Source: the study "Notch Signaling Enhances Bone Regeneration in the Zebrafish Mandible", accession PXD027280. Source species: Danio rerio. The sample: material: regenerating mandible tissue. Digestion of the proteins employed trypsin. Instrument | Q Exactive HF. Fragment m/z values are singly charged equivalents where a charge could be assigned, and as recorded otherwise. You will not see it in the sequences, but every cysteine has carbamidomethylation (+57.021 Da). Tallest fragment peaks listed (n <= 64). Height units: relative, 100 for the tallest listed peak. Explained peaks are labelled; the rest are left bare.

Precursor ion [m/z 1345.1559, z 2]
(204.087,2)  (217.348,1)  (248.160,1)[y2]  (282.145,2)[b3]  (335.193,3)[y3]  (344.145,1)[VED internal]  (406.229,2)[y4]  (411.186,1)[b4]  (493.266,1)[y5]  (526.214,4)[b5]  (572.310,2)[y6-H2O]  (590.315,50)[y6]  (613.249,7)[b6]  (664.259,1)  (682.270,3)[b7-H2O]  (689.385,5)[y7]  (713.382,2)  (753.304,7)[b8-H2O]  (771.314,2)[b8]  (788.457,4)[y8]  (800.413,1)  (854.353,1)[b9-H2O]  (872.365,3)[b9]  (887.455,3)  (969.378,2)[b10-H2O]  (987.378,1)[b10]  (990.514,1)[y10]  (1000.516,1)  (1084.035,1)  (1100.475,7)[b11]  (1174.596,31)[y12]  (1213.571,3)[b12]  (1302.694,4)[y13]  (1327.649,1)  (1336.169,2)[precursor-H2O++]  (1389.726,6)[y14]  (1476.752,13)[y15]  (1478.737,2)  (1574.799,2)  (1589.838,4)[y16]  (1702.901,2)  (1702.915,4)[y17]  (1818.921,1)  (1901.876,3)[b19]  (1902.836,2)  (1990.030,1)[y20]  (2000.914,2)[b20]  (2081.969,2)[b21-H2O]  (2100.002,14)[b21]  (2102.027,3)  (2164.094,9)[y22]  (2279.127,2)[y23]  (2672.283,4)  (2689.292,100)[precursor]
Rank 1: (-17.03)-QAVEDSSATDLLSSKPSSDVVPSASTK (confidence 99%)
PTMs: cyclisation to pyroglutamate on the N-terminus
Chemical formula: C112H185N29O47
Calculated mass: 2688.2978 Da
Error: -0.2 ppm
Share of listed intensity explained: 91%
Bond coverage: 21 of 26
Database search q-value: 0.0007
From protein: Calpastatin (cast, A0A8M3ALB2)
Organism: Danio rerio
Order not fixed by the main ion series: Q1-V3, P16-S17, S18-D19, T26-K27